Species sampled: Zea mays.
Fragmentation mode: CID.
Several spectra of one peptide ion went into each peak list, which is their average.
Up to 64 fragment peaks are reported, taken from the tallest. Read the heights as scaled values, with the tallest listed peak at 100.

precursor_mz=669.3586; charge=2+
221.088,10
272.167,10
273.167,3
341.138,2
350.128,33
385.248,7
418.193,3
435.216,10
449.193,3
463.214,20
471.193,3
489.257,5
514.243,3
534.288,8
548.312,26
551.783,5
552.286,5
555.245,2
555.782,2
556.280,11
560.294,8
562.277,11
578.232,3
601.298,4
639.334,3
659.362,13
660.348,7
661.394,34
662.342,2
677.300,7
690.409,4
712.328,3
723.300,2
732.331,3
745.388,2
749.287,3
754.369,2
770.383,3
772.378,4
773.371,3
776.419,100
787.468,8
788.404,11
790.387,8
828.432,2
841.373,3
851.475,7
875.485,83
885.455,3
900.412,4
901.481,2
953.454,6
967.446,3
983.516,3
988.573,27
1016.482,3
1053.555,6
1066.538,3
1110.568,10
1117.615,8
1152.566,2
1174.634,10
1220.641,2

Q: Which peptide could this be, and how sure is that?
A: YGEIVDIYIPR (very high, 99%)

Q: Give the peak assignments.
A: y2 (272.17), y3 (385.25), y4 (548.31), y5 (661.39), y6 (776.42), y7 (875.49), y8 (988.57), y9 (1117.62), y10 (1174.63), b2 (221.09), b3 (350.13), b4 (463.21), b5 (562.28), b6 (677.30), b7 (790.39), b8 (953.45), b9 (1066.54), b7-H2O (772.38), a4 (435.22), a5 (534.29), precursor-H2O++ (660.35), y2 isotope (273.17), b7-H2O isotope (773.37)

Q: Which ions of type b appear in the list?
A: b2, b3, b4, b5, b6, b7, b8 and b9.

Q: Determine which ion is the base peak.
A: At m/z 776.419: y6, corresponding to the last 6 residues (DIYIPR), charge 1+.

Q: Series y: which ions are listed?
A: y2, y3, y4, y5, y6, y7, y8, y9 and y10.

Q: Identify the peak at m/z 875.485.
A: m/z 875.485 is assigned as y7, that is, the last 7 residues (VDIYIPR), charge 1+.